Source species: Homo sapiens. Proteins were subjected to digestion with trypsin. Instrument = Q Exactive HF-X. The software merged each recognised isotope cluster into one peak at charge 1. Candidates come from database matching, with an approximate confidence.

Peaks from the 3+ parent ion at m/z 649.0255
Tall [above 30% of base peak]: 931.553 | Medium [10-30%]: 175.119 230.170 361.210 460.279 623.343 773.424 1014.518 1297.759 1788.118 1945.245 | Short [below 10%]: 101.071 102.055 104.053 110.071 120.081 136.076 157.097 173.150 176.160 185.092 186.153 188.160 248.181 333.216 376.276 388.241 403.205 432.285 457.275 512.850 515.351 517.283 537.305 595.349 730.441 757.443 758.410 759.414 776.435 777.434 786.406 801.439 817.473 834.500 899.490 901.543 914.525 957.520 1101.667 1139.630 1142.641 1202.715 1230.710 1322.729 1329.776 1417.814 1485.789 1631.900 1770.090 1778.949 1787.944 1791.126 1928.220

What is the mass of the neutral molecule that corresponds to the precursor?
The expression (m/z − 1.00728) × 3 evaluates to 1944.055 Da.

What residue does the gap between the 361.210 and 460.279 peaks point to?
The observed gap, 99.069, agrees with the residue mass of valine (V), 99.068.

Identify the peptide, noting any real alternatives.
{"[TMT6plex]-MVYYLDPSSQK[TMT6plex]R": 0.99}

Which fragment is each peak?
175.119 -> y1, 834.500 -> y5, 931.553 -> y6, 1322.729 -> y9, 1485.789 -> y10, 361.210 -> b1, 460.279 -> b2, 623.343 -> b3, 786.406 -> b4, 899.490 -> b5, 1014.518 -> b6, 515.351 -> y2-NH3, 730.441 -> y4-NH3, 817.473 -> y5-NH3, 914.525 -> y6-NH3, 457.275 -> y6-H2O²⁺, 1142.641 -> y8-NH3, 333.216 -> a1, 432.285 -> a2, 595.349 -> a3, 758.410 -> a4, 157.097 -> internal PS-CO, 185.092 -> internal PS, 757.443 -> internal PSSQK[TMT6plex], 101.071 -> imm(Q), 104.053 -> imm(M), 136.076 -> imm(Y), 230.170 -> tag ion

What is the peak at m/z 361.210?
The m/z 361.210 peak is b1, meaning the first residue (M), charge 1+.

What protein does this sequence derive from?
N-alpha-acetyltransferase 15, NatA auxiliary subunit (NAA15, Q9BXJ9), residues 771 to 782.